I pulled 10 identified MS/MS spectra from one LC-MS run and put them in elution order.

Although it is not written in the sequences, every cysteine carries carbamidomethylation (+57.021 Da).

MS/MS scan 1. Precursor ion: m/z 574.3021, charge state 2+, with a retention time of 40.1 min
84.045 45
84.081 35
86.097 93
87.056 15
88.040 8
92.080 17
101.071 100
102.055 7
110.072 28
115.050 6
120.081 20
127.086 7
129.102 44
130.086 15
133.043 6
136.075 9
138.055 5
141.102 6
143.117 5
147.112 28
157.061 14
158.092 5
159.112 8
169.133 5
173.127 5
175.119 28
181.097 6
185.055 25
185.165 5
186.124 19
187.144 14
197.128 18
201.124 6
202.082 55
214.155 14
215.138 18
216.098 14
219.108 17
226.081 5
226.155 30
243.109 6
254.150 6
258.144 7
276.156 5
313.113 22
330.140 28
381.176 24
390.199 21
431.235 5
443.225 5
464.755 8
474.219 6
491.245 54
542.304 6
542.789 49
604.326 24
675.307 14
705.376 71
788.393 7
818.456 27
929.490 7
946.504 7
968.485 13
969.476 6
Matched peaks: 147.112 [y1 +K]; 276.156 [y2 +E]; 390.199 [y3 +N]; 491.245 [y4 +T]; 604.326 [y5 +I]; 705.376 [y6 +T]; 818.456 [y7 +I]; 946.504 [y8 +Q]; 202.082 [b2 +SN]; 330.140 [b3 +Q]; 443.225 [b4 +I]; 129.102 [y1-H2O]; 130.086 [y1-NH3]; 258.144 [y2-H2O]; 474.219 [y4-NH3]; 929.490 [y8-NH3]; 464.755 [y8-H2O++]; 185.055 [b2-NH3]; 313.113 [b3-NH3]; 187.144 [int IT-CO]; 197.128 [int IT-H2O]; 215.138 [int IT]; 216.098 [int TN]; 243.109 [int NQ]; 84.045 [imm E-H2O]; 84.081 [imm K-NH3]; 86.097 [imm L/I]; 87.056 [imm N]; 101.071 [imm Q]; 102.055 [imm E]
Candidates:
#1 SNQITITNEK	almost certain, 99%

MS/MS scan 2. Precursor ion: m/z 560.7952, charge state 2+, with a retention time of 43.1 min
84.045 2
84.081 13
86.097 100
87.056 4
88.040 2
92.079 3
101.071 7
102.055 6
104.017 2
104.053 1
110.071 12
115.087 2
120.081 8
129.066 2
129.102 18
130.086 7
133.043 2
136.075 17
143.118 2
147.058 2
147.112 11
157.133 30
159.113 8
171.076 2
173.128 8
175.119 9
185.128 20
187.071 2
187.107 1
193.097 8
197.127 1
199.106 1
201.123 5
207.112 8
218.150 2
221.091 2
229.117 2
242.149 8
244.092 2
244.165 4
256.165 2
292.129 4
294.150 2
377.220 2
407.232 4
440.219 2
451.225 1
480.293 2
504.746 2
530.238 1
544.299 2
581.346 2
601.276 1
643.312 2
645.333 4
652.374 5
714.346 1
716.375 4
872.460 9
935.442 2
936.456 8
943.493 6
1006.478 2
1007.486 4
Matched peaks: 147.112 [y1 +K]; 294.150 [y2 +M(ox)]; 407.232 [y3 +L]; 544.299 [y4 +H]; 645.333 [y5 +T]; 440.219 [y7++ +FS]; 936.456 [y8 +G]; 1007.486 [y9 +A]; 185.128 [b2 +IA]; 242.149 [b3 +G]; 714.346 [b7]; 129.102 [y1-H2O]; 130.086 [y1-NH3]; 480.293 [y4-CH4SO]; 872.460 [y8-CH4SO]; 943.493 [y9-CH4SO]; 157.133 [a2]; 101.071 [int AG-CO]; 129.066 [int AG]; 292.129 [int GFS]; 84.081 [imm K-NH3]; 86.097 [imm L/I]; 104.053 [imm M]; 110.071 [imm H]; 120.081 [imm F]
Candidates:
#1 IAGFSTHLM(ox)K	almost certain, 99%

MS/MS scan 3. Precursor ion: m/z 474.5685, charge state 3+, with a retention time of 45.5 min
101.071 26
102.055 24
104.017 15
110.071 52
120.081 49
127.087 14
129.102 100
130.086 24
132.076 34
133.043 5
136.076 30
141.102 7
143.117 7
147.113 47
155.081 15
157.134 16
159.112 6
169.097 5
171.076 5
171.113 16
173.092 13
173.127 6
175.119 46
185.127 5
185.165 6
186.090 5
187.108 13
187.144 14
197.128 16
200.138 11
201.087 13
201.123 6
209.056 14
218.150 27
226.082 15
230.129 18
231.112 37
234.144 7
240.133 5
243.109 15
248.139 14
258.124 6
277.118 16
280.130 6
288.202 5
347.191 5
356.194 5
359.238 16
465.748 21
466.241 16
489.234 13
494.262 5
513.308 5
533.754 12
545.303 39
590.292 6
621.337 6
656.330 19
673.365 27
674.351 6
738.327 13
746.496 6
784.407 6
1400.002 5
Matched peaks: 147.113 [y1 +K]; 218.150 [y2 +A]; 347.191 [y3 +E]; 494.262 [y4 +F]; 738.327 [y6 +DE]; 533.754 [y9++ +AEK]; 590.292 [y10++ +L]; 243.109 [b2 +NQ]; 356.194 [b3 +L]; 129.102 [y1-H2O]; 130.086 [y1-NH3]; 200.138 [y2-H2O]; 201.123 [y2-NH3]; 489.234 [y8-H2O++]; 226.082 [b2-NH3]; 101.071 [imm Q]; 102.055 [imm E]; 120.081 [imm F]
Candidates:
#1 NQLAEKDEFEAK	almost certain, 99%

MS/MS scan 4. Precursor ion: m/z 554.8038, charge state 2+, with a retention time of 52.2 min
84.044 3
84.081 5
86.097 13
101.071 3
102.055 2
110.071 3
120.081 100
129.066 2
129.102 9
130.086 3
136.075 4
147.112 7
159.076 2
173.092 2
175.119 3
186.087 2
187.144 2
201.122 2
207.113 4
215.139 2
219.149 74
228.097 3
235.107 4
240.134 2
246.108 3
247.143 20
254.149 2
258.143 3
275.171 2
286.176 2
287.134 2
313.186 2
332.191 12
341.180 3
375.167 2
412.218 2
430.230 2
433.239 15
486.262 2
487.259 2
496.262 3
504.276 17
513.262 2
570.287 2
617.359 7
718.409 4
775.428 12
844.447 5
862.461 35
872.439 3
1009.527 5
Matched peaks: 147.112 [y1 +K]; 275.171 [y2 +Q]; 332.191 [y3 +G]; 433.239 [y4 +T]; 504.276 [y5 +A]; 617.359 [y6 +I]; 718.409 [y7 +T]; 775.428 [y8 +G]; 862.461 [y9 +S]; 1009.527 [y10 +F]; 247.143 [b2 +VF]; 129.102 [y1-H2O]; 130.086 [y1-NH3]; 258.143 [y2-NH3]; 486.262 [y5-H2O]; 844.447 [y9-H2O]; 496.262 [y10-H2O++]; 219.149 [a2]; 159.076 [int GT]; 173.092 [int AT]; 186.087 [int GQ]; 187.144 [int TI-CO]; 207.113 [int FS-CO]; 215.139 [int TI]; 228.097 [int SGT-H2O]; 235.107 [int FS]; 246.108 [int SGT]; 286.176 [int TIA]; 287.134 [int TGQ]; 84.044 [imm Q-NH3]; 84.081 [imm K-NH3]; 86.097 [imm L/I]; 101.071 [imm Q]; 120.081 [imm F]
Candidates:
#1 VFSGTIATGQK	almost certain, 99%

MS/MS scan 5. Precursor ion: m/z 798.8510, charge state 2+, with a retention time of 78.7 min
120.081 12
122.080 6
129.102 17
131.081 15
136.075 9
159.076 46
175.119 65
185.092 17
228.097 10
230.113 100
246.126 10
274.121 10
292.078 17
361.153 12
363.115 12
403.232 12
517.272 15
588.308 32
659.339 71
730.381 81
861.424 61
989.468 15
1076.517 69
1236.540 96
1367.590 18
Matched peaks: 175.119 [y1 +R]; 403.232 [y3 +LD]; 517.272 [y4 +N]; 588.308 [y5 +A]; 659.339 [y6 +A]; 730.381 [y7 +A]; 861.424 [y8 +M]; 989.468 [y9 +Q]; 1076.517 [y10 +S]; 1236.540 [y11 +C]; 1367.590 [y12 +M]; 159.076 [b2 +SA]; 230.113 [b3 +A]; 361.153 [b4 +M]; 131.081 [a2]; 274.121 [int AAM]; 292.078 [int MC]; 363.115 [int AMC]
Candidates:
#1 SAAMCSQMAAANLDR	almost certain, 99%

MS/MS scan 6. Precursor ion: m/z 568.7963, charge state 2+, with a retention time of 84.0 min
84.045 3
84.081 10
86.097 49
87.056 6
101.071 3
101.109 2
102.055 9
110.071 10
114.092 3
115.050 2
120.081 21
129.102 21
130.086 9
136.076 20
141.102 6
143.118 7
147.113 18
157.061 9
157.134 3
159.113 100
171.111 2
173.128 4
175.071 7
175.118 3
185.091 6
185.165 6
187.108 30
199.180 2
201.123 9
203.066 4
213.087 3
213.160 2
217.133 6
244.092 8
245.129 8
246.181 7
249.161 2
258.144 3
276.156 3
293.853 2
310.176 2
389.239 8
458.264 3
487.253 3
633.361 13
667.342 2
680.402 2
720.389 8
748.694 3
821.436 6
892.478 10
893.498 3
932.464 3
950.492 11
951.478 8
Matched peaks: 147.113 [y1 +K]; 276.156 [y2 +E]; 389.239 [y3 +L]; 633.361 [y5 +PF]; 720.389 [y6 +S]; 821.436 [y7 +T]; 950.492 [y8 +E]; 187.108 [b2 +SV]; 129.102 [y1-H2O]; 130.086 [y1-NH3]; 258.144 [y2-H2O]; 932.464 [y8-H2O]; 159.113 [a2]; 185.091 [int SP]; 217.133 [int PF-CO]; 245.129 [int PF]; 487.253 [int PFLE]; 84.045 [imm E-H2O]; 84.081 [imm K-NH3]; 86.097 [imm L/I]; 102.055 [imm E]; 120.081 [imm F]
Candidates:
#1 SVETSPFLEK	almost certain, 99%

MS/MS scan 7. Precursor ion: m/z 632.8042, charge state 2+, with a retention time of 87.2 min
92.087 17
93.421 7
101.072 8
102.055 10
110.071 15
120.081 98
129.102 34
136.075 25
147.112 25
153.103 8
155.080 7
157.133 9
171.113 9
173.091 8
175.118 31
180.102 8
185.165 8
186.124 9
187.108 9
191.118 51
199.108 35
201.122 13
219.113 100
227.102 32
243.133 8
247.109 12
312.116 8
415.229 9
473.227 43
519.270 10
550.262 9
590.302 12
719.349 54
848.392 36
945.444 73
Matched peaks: 175.118 [y1 +R]; 519.270 [y4 +ALC]; 590.302 [y5 +A]; 719.349 [y6 +E]; 848.392 [y7 +E]; 945.444 [y8 +P]; 473.227 [y8++]; 219.113 [b2 +FA]; 550.262 [y10-H2O++]; 191.118 [a2]; 155.080 [int AT-H2O]; 171.113 [int TP-CO]; 173.091 [int AT]; 199.108 [int TP]; 227.102 [int PE]; 102.055 [imm E]; 120.081 [imm F]
Candidates:
#1 FATPEEAALCR	almost certain, 99%

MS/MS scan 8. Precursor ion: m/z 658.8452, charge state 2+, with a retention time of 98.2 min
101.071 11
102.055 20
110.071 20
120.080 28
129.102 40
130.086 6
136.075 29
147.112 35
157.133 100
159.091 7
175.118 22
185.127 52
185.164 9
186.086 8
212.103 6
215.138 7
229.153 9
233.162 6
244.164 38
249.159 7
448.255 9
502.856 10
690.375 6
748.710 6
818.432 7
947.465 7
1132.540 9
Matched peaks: 147.112 [y1 +K]; 244.164 [y2 +P]; 448.255 [y4 +GF]; 690.375 [y6 +LE]; 818.432 [y7 +Q]; 947.465 [y8 +E]; 1132.540 [y10 +AN]; 185.127 [b2 +AI]; 129.102 [y1-H2O]; 130.086 [y1-NH3]; 157.133 [a2]; 186.086 [int AN]; 101.071 [imm Q]; 102.055 [imm E]; 120.080 [imm F]
Candidates:
#1 AIANEQLEGFPK	almost certain, 99%

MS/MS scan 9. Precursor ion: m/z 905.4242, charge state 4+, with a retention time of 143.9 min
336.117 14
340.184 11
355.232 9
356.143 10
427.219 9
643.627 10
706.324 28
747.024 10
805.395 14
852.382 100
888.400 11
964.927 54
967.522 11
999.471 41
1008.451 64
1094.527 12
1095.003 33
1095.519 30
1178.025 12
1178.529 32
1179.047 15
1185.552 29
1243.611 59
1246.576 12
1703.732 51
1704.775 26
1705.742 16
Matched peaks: 706.324 [y6]; 805.395 [y7 +V]; 999.471 [y9 +GH]; 1185.552 [y10 +W]; 1703.732 [y14]; 852.382 [y14++]; 964.927 [y16++ +PQ]; 643.627 [y16+++]; 1008.451 [y17++ +S]; 1178.025 [y20++ +PEI]; 355.232 [b3 +ILQ]; 1246.576 [b12-H2O]; 336.117 [int YGD]; 340.184 [int PEI]; 356.143 [int PEE]; 427.219 [int PEIS]; 1178.529 [y20++ isotope]
Candidates:
#1 ILQASTSEVYGDPEISPQPEEYWGHVNCTGVR	highly likely, 90%

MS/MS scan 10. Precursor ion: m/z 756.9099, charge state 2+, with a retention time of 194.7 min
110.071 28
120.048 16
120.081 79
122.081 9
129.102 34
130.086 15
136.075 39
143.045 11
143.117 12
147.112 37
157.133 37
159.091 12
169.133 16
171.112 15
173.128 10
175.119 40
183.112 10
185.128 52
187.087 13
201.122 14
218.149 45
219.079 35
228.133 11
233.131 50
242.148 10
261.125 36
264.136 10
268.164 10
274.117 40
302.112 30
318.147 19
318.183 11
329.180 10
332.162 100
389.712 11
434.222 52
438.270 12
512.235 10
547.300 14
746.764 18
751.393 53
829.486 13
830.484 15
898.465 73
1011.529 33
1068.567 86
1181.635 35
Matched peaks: 147.112 [y1 +K]; 434.222 [y4 +AES]; 547.300 [y5 +L]; 751.393 [y7 +GF]; 898.465 [y8 +F]; 1068.567 [y10 +GI]; 1181.635 [y11 +I]; 185.128 [b2 +LA]; 332.162 [b3 +M(ox)]; 129.102 [y1-H2O]; 130.086 [y1-NH3]; 268.164 [b3-CH4SO]; 438.270 [b5-CH4SO]; 157.133 [a2]; 143.117 [int IG-CO]; 171.112 [int IG]; 219.079 [int AM(ox)]; 233.131 [int M(ox)I-CO]; 261.125 [int M(ox)I]; 318.147 [int M(ox)IG]; 120.081 [imm F]
Candidates:
#1 LAM(ox)IGIFGFLAESK	almost certain, 99%

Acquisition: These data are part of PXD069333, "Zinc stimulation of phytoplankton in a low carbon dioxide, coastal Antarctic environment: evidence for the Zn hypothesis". Experimental condition: organism: marine phytoplankton community (marine metagenome); material: seawater particulate biomass on GFF filter; setting: coastal Antarctic surface ocean, shipboard incubation. Digest: trypsin. Acquired on Orbitrap Fusion.